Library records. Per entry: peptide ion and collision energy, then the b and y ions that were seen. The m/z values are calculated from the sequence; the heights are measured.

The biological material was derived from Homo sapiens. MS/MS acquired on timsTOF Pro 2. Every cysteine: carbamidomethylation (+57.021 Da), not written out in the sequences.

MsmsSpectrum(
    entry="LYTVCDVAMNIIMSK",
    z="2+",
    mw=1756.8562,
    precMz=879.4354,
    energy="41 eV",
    moz=np.array([234.145, 277.155, 365.185, 378.202, 477.271, 478.269, 591.353, 637.301, 705.396, 752.328, 836.437, 907.474, 1006.542, 1121.569, 1167.517, 1281.600, 1380.668, 1393.685, 1481.716]),
    i=np.array([43, 84, 51, 54, 24, 52, 21, 10, 49, 25, 40, 65, 11, 100, 12, 40, 21, 22, 73]),
    label=["y2", "b2", "y3", "b3", "b4", "y4", "y5", "b5", "y6", "b6", "y7", "y8", "y9", "y10", "b10", "y11", "y12", "b12", "y13"]
)

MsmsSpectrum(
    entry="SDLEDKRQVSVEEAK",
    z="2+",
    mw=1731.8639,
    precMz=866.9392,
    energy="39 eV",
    moz=np.array([218.150, 347.193, 476.235, 560.220, 662.336, 1045.564, 1257.643, 1386.686, 1515.729]),
    i=np.array([65, 74, 81, 81, 100, 41, 14, 17, 29]),
    label=["y2", "y3", "y4", "b5", "y6", "y9", "b11", "b12", "b13"]
)

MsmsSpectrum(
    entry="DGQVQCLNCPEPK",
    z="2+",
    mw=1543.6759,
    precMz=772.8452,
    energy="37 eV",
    moz=np.array([244.166, 301.114, 400.183, 470.261, 528.241, 630.292, 688.272, 744.334, 857.419, 915.399, 1017.449, 1075.430, 1145.508, 1244.576, 1301.525]),
    i=np.array([94, 100, 77, 78, 72, 32, 56, 61, 12, 48, 84, 29, 70, 13, 68]),
    label=["y2", "b3", "b4", "y4", "b5", "y5", "b6", "y6", "y7", "b8", "y8", "b9", "y9", "y10", "b11"]
)

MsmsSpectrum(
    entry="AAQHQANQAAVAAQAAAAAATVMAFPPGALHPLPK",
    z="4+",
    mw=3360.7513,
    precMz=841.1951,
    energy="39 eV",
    moz=np.array([460.720, 465.282, 496.239, 513.808, 536.258, 545.773, 581.292, 680.839, 721.338, 929.557, 1026.609, 1173.678, 1329.664, 1375.755, 1474.824]),
    i=np.array([53, 61, 42, 100, 46, 72, 34, 34, 63, 13, 14, 58, 13, 44, 14]),
    label=["b9^2", "y9^2", "b10^2", "y10^2", "b5", "b11^2", "b12^2", "b14^2", "b7", "y9", "y10", "y11", "b29^2", "y13", "y14"]
)

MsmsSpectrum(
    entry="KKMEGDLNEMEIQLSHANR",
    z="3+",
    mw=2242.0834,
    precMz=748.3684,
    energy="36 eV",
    moz=np.array([292.649, 349.191, 360.199, 388.238, 413.220, 469.762, 497.258, 517.280, 523.253, 534.283, 574.302, 584.290, 588.773, 599.803, 653.294, 664.325, 689.329, 697.374, 709.836, 721.346, 773.866, 802.413, 825.433, 835.402, 863.912, 916.456, 928.434, 938.517, 942.453, 977.972, 993.954, 1045.498, 1058.001, 1067.559, 1176.539, 1198.600, 1305.581, 1327.642, 1418.665]),
    i=np.array([17, 41, 31, 17, 16, 40, 22, 16, 54, 22, 5, 100, 38, 28, 22, 12, 22, 16, 52, 5, 12, 6, 49, 6, 29, 61, 14, 35, 26, 20, 33, 25, 17, 26, 12, 10, 33, 6, 5]),
    label=["y5^2", "y6^2", "y3", "b3", "y7^2", "y8^2", "y4", "b4", "b9^2", "y9^2", "b5", "y5", "b10^2", "y10^2", "b11^2", "y11^2", "b6", "y6", "b12^2", "y12^2", "b13^2", "b7", "y7", "y14^2", "y15^2", "b8", "y16^2", "y8", "b16^2", "b17^2", "y17^2", "b9", "y18^2", "y9", "b10", "y10", "b11", "y11", "b12"]
)

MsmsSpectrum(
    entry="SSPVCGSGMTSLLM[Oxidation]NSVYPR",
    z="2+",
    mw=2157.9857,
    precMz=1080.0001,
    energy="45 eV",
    moz=np.array([272.172, 371.193, 435.235, 531.223, 588.245, 621.336, 675.277, 735.378, 863.339, 882.414, 964.386, 995.498, 1051.418, 1108.582, 1164.502, 1195.614, 1277.586, 1296.662, 1427.702, 1484.724, 1571.756, 1625.697, 1628.777]),
    i=np.array([90, 61, 67, 100, 58, 18, 36, 36, 82, 73, 97, 70, 51, 31, 15, 54, 15, 33, 61, 31, 15, 73, 16]),
    label=["y2", "b4", "y3", "b5", "b6", "y5", "b7", "y6", "b9", "y7", "b10", "y8", "b11", "y9", "b12", "y10", "b13", "y11", "y12", "y13", "y14", "b16", "y15"]
)

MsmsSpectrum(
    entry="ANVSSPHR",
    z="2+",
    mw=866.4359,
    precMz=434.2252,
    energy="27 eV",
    moz=np.array([312.178, 409.231, 496.263, 583.295, 682.363]),
    i=np.array([47, 54, 16, 100, 9]),
    label=["y2", "y3", "y4", "y5", "y6"]
)

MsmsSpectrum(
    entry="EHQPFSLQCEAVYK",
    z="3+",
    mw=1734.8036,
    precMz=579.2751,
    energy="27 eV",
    moz=np.array([267.109, 310.176, 363.664, 385.181, 395.167, 409.245, 420.206, 449.210, 480.282, 484.235, 505.752, 609.324, 639.289, 726.321, 769.355, 839.405, 897.413, 967.463, 1097.530]),
    i=np.array([80, 41, 59, 100, 85, 14, 15, 76, 77, 92, 80, 69, 54, 14, 59, 34, 16, 34, 55]),
    label=["b2", "y2", "b6^2", "y6^2", "b3", "y3", "b7^2", "y7^2", "y4", "b8^2", "y8^2", "y5", "b5", "b6", "y6", "b7", "y7", "b8", "y9"]
)

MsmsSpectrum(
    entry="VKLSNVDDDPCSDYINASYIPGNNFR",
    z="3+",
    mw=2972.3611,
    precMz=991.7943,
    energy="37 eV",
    moz=np.array([352.677, 409.219, 607.295, 641.398, 704.347, 723.314, 918.409, 953.928, 980.495, 986.479, 994.452, 997.444, 1067.527, 1135.518, 1252.607]),
    i=np.array([37, 22, 13, 33, 100, 22, 40, 21, 8, 15, 31, 23, 30, 46, 15]),
    label=["y6^2", "y7^2", "y5", "b6", "y6", "b13^2", "b16^2", "b17^2", "y8", "b9", "y17^2", "b18^2", "y9", "b20^2", "y11"]
)

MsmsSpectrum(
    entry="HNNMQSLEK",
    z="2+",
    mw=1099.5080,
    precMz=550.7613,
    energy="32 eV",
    moz=np.array([252.109, 366.152, 476.271, 497.193, 604.330, 625.251, 712.283, 735.371, 825.367, 954.410, 963.456]),
    i=np.array([25, 28, 100, 8, 9, 45, 13, 21, 19, 8, 42]),
    label=["b2", "b3", "y4", "b4", "y5", "b5", "b6", "y6", "b7", "b8", "y8"]
)

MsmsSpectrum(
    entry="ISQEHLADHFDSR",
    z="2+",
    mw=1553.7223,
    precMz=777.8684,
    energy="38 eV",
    moz=np.array([262.151, 458.225, 595.283, 661.305, 708.367, 776.332, 779.405, 847.369, 894.432, 960.453, 1097.512, 1226.555, 1293.586, 1354.613]),
    i=np.array([85, 53, 87, 100, 28, 35, 31, 76, 26, 12, 26, 28, 40, 12]),
    label=["y2", "b4", "b5", "y5", "b6", "y6", "b7", "y7", "b8", "y8", "y9", "y10", "b11", "y11"]
)

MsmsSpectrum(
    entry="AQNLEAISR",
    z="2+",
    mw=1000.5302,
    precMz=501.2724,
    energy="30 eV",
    moz=np.array([262.151, 314.146, 375.235, 446.272, 575.315, 688.399, 802.442]),
    i=np.array([15, 50, 82, 54, 89, 13, 100]),
    label=["y2", "b3", "y3", "y4", "y5", "y6", "y7"]
)

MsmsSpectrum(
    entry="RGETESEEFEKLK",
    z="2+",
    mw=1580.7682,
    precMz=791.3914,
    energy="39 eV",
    moz=np.array([260.197, 388.292, 517.334, 573.263, 664.403, 789.337, 793.445, 918.380, 1009.520, 1065.448, 1194.491, 1322.586]),
    i=np.array([27, 27, 23, 40, 23, 43, 23, 37, 11, 11, 100, 26]),
    label=["y2", "y3", "y4", "b5", "y5", "b7", "y6", "b8", "y8", "b9", "b10", "b11"]
)